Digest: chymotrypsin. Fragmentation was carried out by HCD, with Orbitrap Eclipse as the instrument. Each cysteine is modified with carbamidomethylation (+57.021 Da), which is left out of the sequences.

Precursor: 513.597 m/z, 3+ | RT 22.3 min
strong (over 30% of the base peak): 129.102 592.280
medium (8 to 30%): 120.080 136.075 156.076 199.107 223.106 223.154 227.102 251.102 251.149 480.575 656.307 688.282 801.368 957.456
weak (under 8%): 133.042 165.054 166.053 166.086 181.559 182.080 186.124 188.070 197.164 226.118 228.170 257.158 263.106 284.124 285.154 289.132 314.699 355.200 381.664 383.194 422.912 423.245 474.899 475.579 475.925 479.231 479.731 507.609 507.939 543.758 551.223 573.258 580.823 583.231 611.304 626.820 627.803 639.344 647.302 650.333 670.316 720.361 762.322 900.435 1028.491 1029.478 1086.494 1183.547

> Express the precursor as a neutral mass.
With 1.00728 as the proton mass, (m/z − 1.00728) × 3 = 1537.769 Da.

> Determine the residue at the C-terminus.
H, that is, histidine.

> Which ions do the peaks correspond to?
ion	m/z
y1 +H	156.076
y4 +RCT	573.258
y5 +D	688.282
y6 +I	801.368
y7 +V	900.435
y8 +G	957.456
y8++	479.231
y9 +E	1086.494
y9++	543.758
y10 +P	1183.547
y10++	592.280
y11++ +A	627.803
y12++ +G	656.307
y13++ +K	720.361
y13+++	480.575
b2 +VK	228.170
b7	639.344
y12-H2O++	647.302
internal GAP	226.118
internal KGA	257.158
internal PEG	284.124
internal PEGV	383.194
internal PEGVID	611.304
imm. C(cam)	133.042
y8++ iso1	479.731

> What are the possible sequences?
VKGAPEGVIDRCTH
Match probability: 99%
Other contenders: none in contention